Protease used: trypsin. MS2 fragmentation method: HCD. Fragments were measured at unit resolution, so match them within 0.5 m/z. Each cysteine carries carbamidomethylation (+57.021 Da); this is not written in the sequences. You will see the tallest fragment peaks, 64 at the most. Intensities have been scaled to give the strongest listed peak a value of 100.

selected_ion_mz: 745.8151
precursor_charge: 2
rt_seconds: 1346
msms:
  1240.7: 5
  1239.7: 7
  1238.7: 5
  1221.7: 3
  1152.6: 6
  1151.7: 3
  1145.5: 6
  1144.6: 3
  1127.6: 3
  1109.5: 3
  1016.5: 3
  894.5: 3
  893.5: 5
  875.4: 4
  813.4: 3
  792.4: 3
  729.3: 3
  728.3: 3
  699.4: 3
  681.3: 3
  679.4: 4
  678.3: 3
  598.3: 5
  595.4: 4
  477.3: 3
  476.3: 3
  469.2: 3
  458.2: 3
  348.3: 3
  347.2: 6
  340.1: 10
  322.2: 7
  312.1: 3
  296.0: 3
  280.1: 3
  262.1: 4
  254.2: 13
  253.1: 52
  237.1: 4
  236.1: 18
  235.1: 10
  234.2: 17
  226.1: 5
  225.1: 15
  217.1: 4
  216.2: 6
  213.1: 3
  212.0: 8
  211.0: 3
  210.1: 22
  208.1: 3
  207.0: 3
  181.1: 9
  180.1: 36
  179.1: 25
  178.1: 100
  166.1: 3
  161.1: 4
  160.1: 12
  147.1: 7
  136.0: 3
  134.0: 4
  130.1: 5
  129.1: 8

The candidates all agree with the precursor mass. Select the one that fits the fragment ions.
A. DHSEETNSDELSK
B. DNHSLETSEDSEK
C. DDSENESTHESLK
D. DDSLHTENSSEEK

A; DHSEETNSDELSK.

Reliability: 0.99
Annotated peaks:
m/z 129.1: y1-H2O
m/z 147.1: y1
m/z 216.2: y2-H2O
m/z 225.1: a2
m/z 234.2: y2
m/z 236.1: b2-NH3
m/z 253.1: b2
m/z 312.1: a3
m/z 322.2: b3-H2O
m/z 340.1: b3
m/z 347.2: y3
m/z 458.2: y4-H2O
m/z 469.2: b4
m/z 476.3: y4
m/z 598.3: b5
m/z 678.3: y6
m/z 681.3: b6-H2O
m/z 699.4: b6
m/z 792.4: y7
m/z 813.4: b7
m/z 875.4: y8-H2O
m/z 893.5: y8
m/z 894.5: y8 isotope
m/z 1144.6: b10
m/z 1238.7: y11